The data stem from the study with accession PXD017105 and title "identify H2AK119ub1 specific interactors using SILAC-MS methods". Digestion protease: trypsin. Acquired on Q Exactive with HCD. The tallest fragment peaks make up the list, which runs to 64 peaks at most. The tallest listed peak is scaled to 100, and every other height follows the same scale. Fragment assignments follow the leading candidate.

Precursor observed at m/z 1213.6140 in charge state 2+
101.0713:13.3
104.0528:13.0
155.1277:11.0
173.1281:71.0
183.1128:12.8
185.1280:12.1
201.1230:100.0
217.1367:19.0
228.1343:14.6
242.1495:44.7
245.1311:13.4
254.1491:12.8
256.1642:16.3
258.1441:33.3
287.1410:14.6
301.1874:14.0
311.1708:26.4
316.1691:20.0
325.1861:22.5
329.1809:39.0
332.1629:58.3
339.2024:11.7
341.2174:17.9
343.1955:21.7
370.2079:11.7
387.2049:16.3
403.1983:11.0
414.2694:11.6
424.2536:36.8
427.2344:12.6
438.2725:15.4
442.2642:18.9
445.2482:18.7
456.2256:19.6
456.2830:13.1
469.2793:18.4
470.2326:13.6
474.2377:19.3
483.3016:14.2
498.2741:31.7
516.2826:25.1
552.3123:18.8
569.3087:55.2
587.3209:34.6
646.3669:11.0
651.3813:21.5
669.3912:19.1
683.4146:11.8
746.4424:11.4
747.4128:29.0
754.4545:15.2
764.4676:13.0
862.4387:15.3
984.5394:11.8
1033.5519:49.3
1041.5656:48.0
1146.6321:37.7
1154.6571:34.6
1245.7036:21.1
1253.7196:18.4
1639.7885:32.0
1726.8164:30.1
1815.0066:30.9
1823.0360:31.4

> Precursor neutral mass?
Neutral mass = 2 × (m/z − 1.00728) = 2425.213 Da.

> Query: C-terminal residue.
Lysine [K].

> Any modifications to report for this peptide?
Yes, report a heavy SILAC label on K22.

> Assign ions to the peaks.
[(155.1277, "y1"), (483.3016, "y4"), (646.3669, "y5"), (747.4128, "y6"), (862.4387, "y7"), (1639.7885, "y14"), (1726.8164, "y15"), (201.1230, "b2"), (332.1629, "b3"), (445.2482, "b4"), (516.2826, "b5"), (587.3209, "b6"), (183.1128, "b2-H2O"), (427.2344, "b4-H2O"), (498.2741, "b5-H2O"), (569.3087, "b6-H2O"), (173.1281, "a2"), (256.1642, "int(IAA)"), (311.1708, "int(NTL-H2O)"), (316.1691, "int(MIA)"), (329.1809, "int(NTL)"), (343.1955, "int(AAIS)"), (387.2049, "int(MIAA)"), (104.0528, "immonium M")]

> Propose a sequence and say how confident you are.
TVMIAAISPSSLTYEDTYNTLK[Label:13C(6)15N(2)]
Estimated confidence: confident

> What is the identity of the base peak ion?
m/z 201.1230 is due to b2, that is, the first 2 residues (TV), charge 1+.

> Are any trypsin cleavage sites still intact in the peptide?
The peptide contains none.